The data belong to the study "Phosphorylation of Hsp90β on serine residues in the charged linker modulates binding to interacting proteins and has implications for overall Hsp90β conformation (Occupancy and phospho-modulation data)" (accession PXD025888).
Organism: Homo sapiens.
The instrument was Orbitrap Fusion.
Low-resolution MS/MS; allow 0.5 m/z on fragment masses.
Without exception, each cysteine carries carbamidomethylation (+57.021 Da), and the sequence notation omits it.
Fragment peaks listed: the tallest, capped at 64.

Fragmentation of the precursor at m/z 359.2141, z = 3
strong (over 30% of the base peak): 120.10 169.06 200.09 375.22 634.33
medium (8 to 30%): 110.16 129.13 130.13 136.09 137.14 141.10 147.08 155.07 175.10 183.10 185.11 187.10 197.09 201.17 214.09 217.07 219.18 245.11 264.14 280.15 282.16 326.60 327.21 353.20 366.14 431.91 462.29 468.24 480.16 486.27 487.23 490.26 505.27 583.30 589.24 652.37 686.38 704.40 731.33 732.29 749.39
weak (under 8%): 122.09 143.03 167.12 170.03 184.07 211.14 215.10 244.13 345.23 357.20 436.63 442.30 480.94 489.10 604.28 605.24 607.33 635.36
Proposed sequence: VNLPFGR(+10)PR(+10)
Conf.: high, 99%
Mods: a heavy SILAC label on R7 and a heavy SILAC label on R9; Formula: C36[13C]12H78N8[15N]8O11; Protein match: Ectonucleotide pyrophosphatase/phosphodiesterase family member 3 (ENPP3, O14638); Observed mass: 1074.620 Da
Annotated peaks: 185.11 [y1]; 282.16 [y2]; 505.27 [y4]; 169.06 [y4+++]; 652.37 [y5]; 749.39 [y6]; 375.22 [y6++]; 431.91 [y7++]; 214.09 [b2]; 327.21 [b3]; 167.12 [y1-H2O]; 264.14 [y2-H2O]; 197.09 [b2-NH3]; 353.20 [p-H2O+++]; 120.10 [F immonium]